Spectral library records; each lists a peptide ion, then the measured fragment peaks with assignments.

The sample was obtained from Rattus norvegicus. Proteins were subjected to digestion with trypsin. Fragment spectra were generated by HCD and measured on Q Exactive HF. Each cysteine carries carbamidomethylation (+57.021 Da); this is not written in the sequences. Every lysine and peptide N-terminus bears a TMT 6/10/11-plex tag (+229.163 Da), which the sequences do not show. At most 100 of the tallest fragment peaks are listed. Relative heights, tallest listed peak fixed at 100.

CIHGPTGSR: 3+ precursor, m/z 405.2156
101.0715 | 2
110.0629 | 2
110.0718 | 100 <imm. H>
110.0807 | 3
112.0874 | 8 <imm. R-NH3>
115.0868 | 3
116.0709 | 4
120.0807 | 2
136.0758 | 4
155.0813 | 5 <int GP>
158.0920 | 9 <y1-NH3>
171.1129 | 2 <int PT-CO>
173.1500 | 2
175.1194 | 26 <y1>
184.1180 | 2
185.0915 | 2
195.0875 | 3 <int HG>
199.1084 | 3 <int PT>
213.1418 | 3
217.2930 | 7
217.3198 | 10
218.1547 | 13
220.0741 | 2
225.1003 | 2
230.1707 | 17 <whole tag>
238.1482 | 2
243.6248 | 1
248.1820 | 12
256.1312 | 2 <int GPT>
257.1706 | 4
259.1397 | 8 <y5++>
260.1467 | 2
262.1496 | 2 <y2>
263.1069 | 2
270.1342 | 2
272.1736 | 1
273.2117 | 2
299.1922 | 2
301.2072 | 2
303.2071 | 10
304.3009 | 2
306.6790 | 45
319.1749 | 8 <y3>
319.2109 | 3
320.1729 | 2
320.6765 | 15 <b3++>
326.2314 | 2
335.6909 | 2
344.2137 | 4
348.2214 | 5
349.1860 | 14 <b4++>
356.1815 | 4 <y7++>
362.2071 | 3 <a1>
364.7099 | 7
367.2286 | 4
372.7318 | 15
373.7101 | 7
375.2545 | 3
376.2764 | 8
384.2390 | 4
388.2609 | 9
390.2011 | 36 <b1>
395.7174 | 3
396.2154 | 4
397.2243 | 4
398.5529 | 3
412.2777 | 6
415.2492 | 2
420.2206 | 17 <y4>
433.2977 | 2
463.3090 | 2
475.2914 | 16 <a2>
476.2883 | 3
476.8056 | 3
497.3347 | 2
499.2617 | 2 <y5-H2O>
500.2534 | 2 <y5-NH3>
502.2820 | 2
503.2856 | 35 <b2>
513.3421 | 3
517.2731 | 28 <y5>
529.2607 | 2
550.2986 | 2
554.3489 | 3
556.2856 | 4 <y6-H2O>
557.2681 | 5 <y6-NH3>
571.3052 | 2
574.2952 | 44 <y6>
587.2911 | 2
598.3708 | 6
612.3491 | 3 <a3>
625.3870 | 2
635.3083 | 3
640.3426 | 6 <b3>
651.2958 | 3
652.3217 | 6
653.3246 | 7
654.3198 | 3
697.3593 | 4 <b4>
711.3530 | 3 <y7>
Assignment confidence: 0.99

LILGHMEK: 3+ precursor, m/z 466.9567
101.0717 | 2
102.0555 | 7 <imm. E>
104.0534 | 6 <imm. M>
110.0627 | 2
110.0718 | 100 <imm. H>
119.0498 | 2
120.0812 | 15
136.0760 | 37
146.0607 | 2
158.0928 | 3
159.0922 | 2
167.0933 | 4 <int GH-CO>
167.1552 | 3
175.1193 | 12
181.0614 | 3
183.1500 | 3
195.0896 | 2 <int GH>
195.1504 | 4
203.0671 | 3
209.1406 | 7
217.4937 | 4
223.1433 | 5
230.1707 | 35 <whole tag>
248.1815 | 8
251.1033 | 5
288.2030 | 3
315.2589 | 4 <a1>
335.1503 | 6
343.2544 | 15 <b1>
345.1955 | 4
347.7104 | 4
354.2210 | 2
361.2202 | 3
367.2311 | 4
368.2616 | 8
368.7571 | 5
375.2742 | 2
376.2761 | 70 <y1>
382.2550 | 11 <b5++>
387.2139 | 6 <y4++>
387.2722 | 2
400.2315 | 3
402.2388 | 3
430.2895 | 7
434.2803 | 3
439.2654 | 3
447.7805 | 3 <b6++>
448.2785 | 3 <b6++ M+1>
448.7635 | 2
449.2565 | 5
456.3390 | 14 <b2>
457.7989 | 10
458.2900 | 12
460.2611 | 5
460.9547 | 3 <precursor-H2O+++>
463.3096 | 9
473.3282 | 3
487.3100 | 6 <y2-H2O>
489.3623 | 8
490.3155 | 7
491.3069 | 11
500.3578 | 5
501.3231 | 18
504.3279 | 3
505.3190 | 38 <y2>
523.3439 | 2
527.3030 | 6
529.3315 | 4
539.3408 | 10
545.3158 | 21
555.3366 | 3
560.3361 | 3
561.3635 | 4
569.4265 | 9 <b3>
576.3547 | 5
578.3340 | 5
597.2480 | 2
602.3421 | 3
614.4097 | 10
617.4244 | 3
620.3493 | 10
620.8637 | 3
621.3506 | 19
621.8685 | 4
626.4458 | 44 <b4>
630.4059 | 4
636.3604 | 32 <y3>
644.3689 | 3
654.3737 | 5
658.4024 | 5
660.3812 | 3
687.9013 | 3
694.4092 | 5
708.3824 | 4
710.3352 | 2
734.4336 | 2
741.4044 | 3
763.5106 | 3 <b5>
783.4205 | 3
860.4604 | 2
Assignment confidence: 0.99

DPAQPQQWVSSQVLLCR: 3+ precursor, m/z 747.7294
101.0715 | 10 <imm. Q>
115.0872 | 8
136.0764 | 3
147.0767 | 32
159.0919 | 19 <imm. W>
175.1194 | 6 <y1>
198.1251 | 5
209.0933 | 4
216.7258 | 4
216.7451 | 6
216.7656 | 4
226.1189 | 26
230.1709 | 18 <whole tag>
243.1454 | 4
248.1814 | 9
258.1613 | 3
260.1609 | 17
294.1828 | 5
304.3122 | 3
311.2097 | 6
322.1782 | 3
335.1511 | 6 <y2>
337.1497 | 4
339.2022 | 12
345.1975 | 8 <b1>
354.1773 | 20 <int QPQ>
376.1949 | 3
376.2762 | 25
402.2201 | 7
417.2901 | 3
442.2513 | 3 <b2>
448.2350 | 8 <y3>
450.2361 | 7
460.8075 | 3
461.3039 | 7
463.3088 | 7
467.2649 | 8
489.3607 | 9
497.7575 | 7
503.8485 | 5
513.2881 | 13 <b3>
517.3447 | 6
517.8451 | 13
540.2526 | 4
552.8671 | 8
553.3652 | 24
561.3198 | 9 <y4>
576.3949 | 4
577.8077 | 13
590.8008 | 10
597.3069 | 4
600.3785 | 3
603.3860 | 3
603.8873 | 11
613.3532 | 8 <a4>
614.3359 | 7
617.3889 | 25
617.8868 | 100
640.3369 | 3
641.3474 | 64 <b4>
660.3864 | 7 <y5>
673.9290 | 5
674.4297 | 44
677.8611 | 4
705.4319 | 3
709.2945 | 6
718.4672 | 15
738.4595 | 9
738.9572 | 9
739.4377 | 4
770.9018 | 3
822.3792 | 8
834.5650 | 3
835.4171 | 3
866.4604 | 9 <b6>
875.4821 | 7 <y7>
881.5296 | 13
891.5112 | 5
901.4891 | 5
921.6002 | 4
922.4985 | 6
962.5099 | 33 <y8>
978.5105 | 3
994.5211 | 12 <b7>
1028.5939 | 10
1034.6892 | 4
1044.0490 | 4
1061.5767 | 15 <y9>
1091.6145 | 4
1105.7200 | 7
1156.6681 | 7
1157.6537 | 4
1233.7568 | 5
1234.7683 | 18
1247.6558 | 13 <y10>
1336.7882 | 5
1337.7749 | 4
1347.8463 | 6
1358.6932 | 3 <y11-NH3>
1375.7234 | 6 <y11>
Assignment confidence: 0.99

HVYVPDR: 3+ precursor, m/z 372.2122
101.0716 | 8
102.0555 | 2
110.0718 | 21 <imm. H>
112.0875 | 5 <imm. R-NH3>
115.0871 | 2
116.0712 | 4
119.0494 | 4
120.0816 | 4
133.0436 | 4
136.0638 | 2
136.0760 | 100 <imm. Y>
150.6978 | 2
156.5935 | 2
158.0924 | 7 <y1-NH3>
169.1342 | 2
170.1207 | 11
173.1498 | 3
175.1193 | 79 <y1>
175.1548 | 3
176.1601 | 4
184.1181 | 6 <b1++>
192.6325 | 4
194.1030 | 8 <y3++>
208.6400 | 3
213.0874 | 5 <int PD>
217.7880 | 2
217.8087 | 5
217.8286 | 5
217.8474 | 4
218.4542 | 4
218.4863 | 10
219.6558 | 3
230.1146 | 3
230.1707 | 35 <whole tag>
233.6536 | 4 <b2++>
235.1443 | 10 <int VY-CO>
248.1492 | 5
248.1819 | 19
250.1804 | 2
263.1396 | 5 <int VY>
266.9992 | 2
268.0007 | 3
269.9795 | 3
273.1183 | 4 <y2-NH3>
273.2129 | 3
274.1884 | 9
277.1157 | 2
282.1777 | 5
285.0096 | 24
286.0102 | 44
287.0071 | 17
288.2044 | 5
290.1476 | 8 <y2>
294.1677 | 2
301.1847 | 13
312.1787 | 14
315.1856 | 3 <b3++>
339.2354 | 13 <a1>
340.0371 | 2
344.2548 | 2
345.1959 | 11
350.8808 | 2
355.0714 | 13
356.0709 | 51
357.0689 | 19
365.2171 | 3
366.2285 | 3
367.2295 | 90 <b1>
367.2830 | 3
370.1717 | 11 <y3-NH3>
374.0822 | 2
376.2770 | 23
387.1989 | 82 <y3>
387.2574 | 3
399.2333 | 9
408.6859 | 3
416.2678 | 4
420.7424 | 5
425.2608 | 3
433.2997 | 3
438.3051 | 6 <a2>
441.2438 | 6
444.2671 | 18
465.3064 | 3
466.2989 | 65 <b2>
470.2602 | 2
470.7633 | 6 <b6++>
475.3456 | 3
482.2722 | 10
484.7612 | 8
486.2676 | 21 <y4>
495.2855 | 6
507.3165 | 12
515.3030 | 25
527.2856 | 3
598.3701 | 2
601.3674 | 5 <a3>
629.3638 | 23 <b3>
634.3062 | 3
649.3319 | 15 <y5>
Assignment confidence: 0.99

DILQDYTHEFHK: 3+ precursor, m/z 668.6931
101.0717 | 8 <imm. Q>
102.0556 | 6 <imm. E>
104.0536 | 11
110.0718 | 100 <imm. H>
120.0811 | 36 <imm. F>
136.0762 | 39 <imm. Y>
175.1198 | 15
186.0886 | 5
216.6264 | 5
216.6471 | 8
216.6657 | 12
216.6848 | 8
216.7045 | 6
230.1707 | 44 <whole tag>
239.1159 | 9 <int TH>
240.0992 | 8
244.0941 | 16 <int QD>
248.1824 | 10
257.1726 | 9 <y2++>
267.1107 | 10 <int HE>
274.1048 | 6
304.2929 | 9
329.2398 | 7
330.7071 | 5 <y3++>
331.2113 | 10
345.1987 | 14 <b1>
349.1534 | 5
353.1841 | 15
359.2145 | 5
361.2202 | 5
368.1563 | 5 <int THE>
375.1343 | 5
376.2761 | 70 <y1>
387.1770 | 6
395.2276 | 6 <y4++>
396.1735 | 5
400.2767 | 7
417.7655 | 5
451.7002 | 10
458.2829 | 15 <b2>
463.7562 | 26 <y5++>
468.2720 | 7
471.2690 | 7
473.3326 | 5
480.2094 | 6
489.3609 | 6
513.3364 | 72 <y2>
514.3484 | 18
539.7884 | 7
571.3636 | 16 <b3>
581.3556 | 8
584.3769 | 13
594.8220 | 7
595.8157 | 8 <y7++>
599.3105 | 9 <b8-H2O++>
608.3134 | 14 <b8++>
612.4284 | 23
616.2756 | 7
636.4136 | 11
648.3008 | 6
658.8391 | 15
659.3497 | 6
660.4080 | 60 <y3>
662.6854 | 9 <precursor-H2O+++>
663.0186 | 13 <precursor-NH3+++>
672.8374 | 33 <b9++>
699.4296 | 10 <b4>
704.3318 | 11
710.4004 | 12
721.4353 | 8
732.3848 | 5
746.3774 | 7 <b10++>
751.4202 | 12
771.4344 | 7 <y4-H2O>
775.4985 | 7
789.4489 | 31 <y4>
789.9371 | 6
814.4515 | 52 <b5>
825.4501 | 7
833.5158 | 6
838.4586 | 15
839.4793 | 9
920.4117 | 5
923.9666 | 9
924.4704 | 13
926.4943 | 15 <y5>
961.5854 | 12
977.4236 | 29
978.4395 | 9
979.4562 | 5
985.5268 | 9
991.4803 | 5
1034.5430 | 9
1050.5593 | 5
1060.5524 | 18 <b7-H2O>
1076.4939 | 25
1078.5658 | 31 <b7>
1178.6056 | 7
1180.5983 | 7
1189.5734 | 6
Assignment confidence: 0.99